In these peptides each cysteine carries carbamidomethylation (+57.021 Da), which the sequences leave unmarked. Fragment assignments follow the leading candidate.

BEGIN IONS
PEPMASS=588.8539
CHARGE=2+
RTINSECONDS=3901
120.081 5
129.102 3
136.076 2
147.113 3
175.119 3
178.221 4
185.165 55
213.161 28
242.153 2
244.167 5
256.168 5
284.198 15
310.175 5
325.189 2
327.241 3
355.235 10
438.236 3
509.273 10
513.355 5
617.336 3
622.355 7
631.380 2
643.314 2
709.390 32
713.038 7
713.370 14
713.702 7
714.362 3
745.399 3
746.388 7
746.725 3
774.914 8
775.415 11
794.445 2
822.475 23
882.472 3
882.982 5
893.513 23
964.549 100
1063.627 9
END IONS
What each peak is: 964.549 -> y9, 185.165 -> a2, 709.390 -> y6, 213.161 -> b2, 822.475 -> y7, 893.513 -> y8, 284.198 -> b3, 355.235 -> b4, 509.273 -> y4, 1063.627 -> y10, 622.355 -> y5, 310.175 -> y2, 256.168 -> AAL internal, 438.236 -> y3, 129.102 -> y1-H2O, 147.113 -> y1, 327.241 -> a4, 136.076 -> imm(Y), 242.153 -> VAA internal
Best candidate: IVAALSIAQYK
Probability correct: 99%
Other possibilities: none in contention
PTMs: none | Molecular formula: C55H93N13O15 | Theoretical neutral mass: 1175.6914 Da | Explained intensity: 76% | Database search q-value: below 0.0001 | Precursor neutral mass: 1175.693 Da | Stretches of unproven order: none

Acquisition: The peptides come from proteins digested with trypsin. The spectra come from Orbitrap Fusion Lumos, and fragmentation was by HCD.